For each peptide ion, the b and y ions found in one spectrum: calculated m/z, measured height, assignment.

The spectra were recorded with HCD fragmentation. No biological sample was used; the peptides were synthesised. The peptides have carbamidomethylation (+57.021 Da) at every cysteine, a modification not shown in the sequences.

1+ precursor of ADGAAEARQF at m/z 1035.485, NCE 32
(849.421 100) y8
(521.283 31) y4
(742.348 13) b8
(315.130 7) b4
(515.210 7) b6
(244.093 6) b3
(386.167 5) b5
(870.406 5) b9
(294.145 4) y2
(586.247 3) b7
(450.246 2) y3
(650.326 1) y5
(721.363 1) y6
(792.400 1) y7

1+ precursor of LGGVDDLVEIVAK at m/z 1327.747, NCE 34
(557.257 100) b6
(898.452 100) b9
(670.341 78) b7
(559.345 64) y5
(769.409 55) b8
(430.302 46) y4
(442.230 42) b5
(218.150 32) y2
(658.413 32) y6
(1011.536 31) b10
(317.218 28) y3
(771.497 20) y7
(327.203 19) b4
(886.524 14) y8
(147.113 10) y1
(228.134 10) b3
(1110.604 9) b11
(1001.551 6) y9
(1157.641 4) y11
(1181.641 3) b12
(1214.663 3) y12
(171.113 2) b2

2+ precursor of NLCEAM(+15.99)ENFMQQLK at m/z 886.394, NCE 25
(772.831 100) y12++
(1255.581 66) y10
(1037.508 61) y8
(1384.624 58) y11
(1544.654 50) y12
(1184.544 49) y9
(908.466 44) y7
(388.165 39) b3
(228.134 36) b2
(147.113 34) y1
(516.314 28) y4
(647.354 28) y5
(260.197 26) y2
(388.255 26) y3
(794.423 26) y6
(829.373 26) y13++
(517.208 22) b4
(588.245 9) b5
(735.280 8) b6
(864.323 8) b7

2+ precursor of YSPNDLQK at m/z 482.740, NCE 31
(714.378 100) y6
(357.693 82) y6++
(617.325 26) y5
(251.103 24) b2
(801.410 20) y7
(503.282 12) y4
(388.255 10) y3
(147.113 8) y1
(275.171 8) y2
(401.209 5) y7++

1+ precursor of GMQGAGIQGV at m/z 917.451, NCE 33
(303.166 100) y3
(374.149 74) b4
(502.208 70) b6
(317.128 64) b3
(615.292 57) b7
(445.186 40) b5
(189.069 28) b2
(118.086 25) y1
(743.350 15) b8
(416.250 11) y4
(601.330 9) y7
(800.372 9) b9
(175.108 6) y2

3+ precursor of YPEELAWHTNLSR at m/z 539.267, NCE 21
(678.339 100) y11++
(726.865 80) y12++
(261.123 20) b2
(590.326 20) y5
(613.817 20) y10++

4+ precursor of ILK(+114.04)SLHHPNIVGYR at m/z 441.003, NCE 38
(395.204 100) y3
(494.272 48) y4
(818.452 48) y7
(175.119 27) y1
(338.182 21) y2
(721.399 16) y6
(607.356 14) y5
(955.511 11) y8
(577.825 9) b9++
(227.175 7) b2
(478.259 6) y8++
(646.847 6) y11++
(409.730 5) y7++
(469.313 5) b3
(546.789 4) y9++
(806.488 4) b6
(472.277 3) b7++
(603.331 3) y10++
(943.547 3) b7
(520.804 2) b8++
(556.345 2) b4
(247.640 1) y4++
(634.367 1) b10++
(767.916 1) y12++
(1092.570 1) y9

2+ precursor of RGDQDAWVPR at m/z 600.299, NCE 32
(628.357 100) y5
(572.242 86) b5
(329.157 52) b3
(928.427 48) b8
(272.172 36) y2
(829.359 36) b7
(871.442 35) y7
(175.119 28) y1
(643.279 25) b6
(1043.490 23) y9
(557.319 7) y4
(743.383 7) y6
(371.240 6) y3
(1025.480 6) b9
(457.215 5) b4
(986.469 5) y8
(214.130 3) b2
(415.183 3) b7++

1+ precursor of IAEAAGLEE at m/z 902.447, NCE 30
(513.267 100) b6
(314.171 43) b3
(385.208 39) b4
(185.128 30) b2
(277.103 29) y2
(626.351 29) b7
(456.245 26) b5
(518.246 20) y5
(755.393 15) b8
(589.283 14) y6
(789.362 14) y8
(447.209 12) y4
(390.187 10) y3

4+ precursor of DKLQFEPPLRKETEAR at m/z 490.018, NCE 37
(598.841 100) y10++
(550.315 65) y9++
(246.156 28) y2
(175.119 23) y1
(399.563 10) y10+++
(485.272 10) b4
(244.129 6) b2
(476.246 6) y4
(632.340 6) b5
(357.213 5) b3
(733.384 5) y6
(501.788 4) y8++
(367.212 3) y9+++
(528.291 3) b13+++
(663.362 3) y11++
(736.896 3) y12++
(375.199 2) y3
(445.246 2) y7++
(605.289 2) y5
(243.140 1) b4++
(245.133 1) y6+++